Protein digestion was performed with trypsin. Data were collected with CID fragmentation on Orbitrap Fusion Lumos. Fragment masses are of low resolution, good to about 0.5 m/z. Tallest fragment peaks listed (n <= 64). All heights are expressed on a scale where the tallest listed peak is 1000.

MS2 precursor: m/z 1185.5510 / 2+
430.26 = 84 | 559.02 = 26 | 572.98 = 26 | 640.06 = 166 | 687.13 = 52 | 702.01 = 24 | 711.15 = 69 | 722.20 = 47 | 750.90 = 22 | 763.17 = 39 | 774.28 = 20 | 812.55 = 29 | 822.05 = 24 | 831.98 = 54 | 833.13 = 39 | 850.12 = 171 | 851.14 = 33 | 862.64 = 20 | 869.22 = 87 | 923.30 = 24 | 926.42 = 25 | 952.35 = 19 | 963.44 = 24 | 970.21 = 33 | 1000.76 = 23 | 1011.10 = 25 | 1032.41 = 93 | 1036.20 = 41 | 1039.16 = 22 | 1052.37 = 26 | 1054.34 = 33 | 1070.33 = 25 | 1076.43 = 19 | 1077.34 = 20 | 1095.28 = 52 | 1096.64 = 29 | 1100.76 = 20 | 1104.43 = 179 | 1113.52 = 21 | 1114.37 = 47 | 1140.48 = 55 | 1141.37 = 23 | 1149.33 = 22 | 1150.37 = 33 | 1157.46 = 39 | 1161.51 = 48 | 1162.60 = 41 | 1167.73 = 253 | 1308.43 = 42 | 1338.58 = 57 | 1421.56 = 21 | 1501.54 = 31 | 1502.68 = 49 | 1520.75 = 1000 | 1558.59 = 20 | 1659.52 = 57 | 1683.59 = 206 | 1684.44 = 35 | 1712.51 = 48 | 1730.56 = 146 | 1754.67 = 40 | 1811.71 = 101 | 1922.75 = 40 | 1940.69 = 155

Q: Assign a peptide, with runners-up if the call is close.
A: VAEMQGAYPDFEYGTAPLPEGK
Conf.: 0.99

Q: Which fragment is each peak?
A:
  430.26 y4
  640.06 y6
  711.15 y7
  869.22 y9
  1032.41 y10
  1161.51 y11
  1308.43 y12
  1520.75 y14
  1683.59 y15
  1754.67 y16
  1811.71 y17
  970.21 y18^2
  559.02 b5
  687.13 b7
  850.12 b8
  1338.58 b12
  1501.54 b13
  1558.59 b14
  1659.52 b15
  1730.56 b16
  1940.69 b18
  1502.68 y14-18
  1712.51 b16-18
  851.14 b8 M+1
  1162.60 y11 M+1
  1684.44 y15 M+1

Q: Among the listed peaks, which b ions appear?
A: b5, b7, b8, b12, b13, b14, b15, b16 and b18.